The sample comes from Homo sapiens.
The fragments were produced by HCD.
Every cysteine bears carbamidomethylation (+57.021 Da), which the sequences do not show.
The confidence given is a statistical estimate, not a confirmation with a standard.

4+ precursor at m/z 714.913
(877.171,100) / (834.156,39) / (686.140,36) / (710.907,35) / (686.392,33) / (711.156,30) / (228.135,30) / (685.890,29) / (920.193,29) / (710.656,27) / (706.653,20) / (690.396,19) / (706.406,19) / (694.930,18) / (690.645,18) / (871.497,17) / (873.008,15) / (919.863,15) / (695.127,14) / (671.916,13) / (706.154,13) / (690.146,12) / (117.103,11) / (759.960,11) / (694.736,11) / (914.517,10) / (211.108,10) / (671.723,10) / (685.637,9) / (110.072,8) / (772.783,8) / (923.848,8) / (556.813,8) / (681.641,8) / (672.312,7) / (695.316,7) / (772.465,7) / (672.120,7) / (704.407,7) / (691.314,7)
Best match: VQEGKARKTNPEIQSTLRKRLYLQ, 60% or something unlisted, 40%
What each peak is:
- 877.17: y22+++
- 834.16: y21+++
- 710.91: precursor-NH3++++ 13C
- 711.16: precursor-NH3++++ 13C2
- 228.14: b2
- 920.19: y23+++ 13C
- 710.66: precursor-NH3++++
- 690.40: y23++++ 13C
- 690.65: y23++++ 13C2
- 873.01: y14++
- 919.86: y23+++
- 690.15: y23++++
- 759.96: y12++
- 211.11: b2-NH3
- 556.81: b10++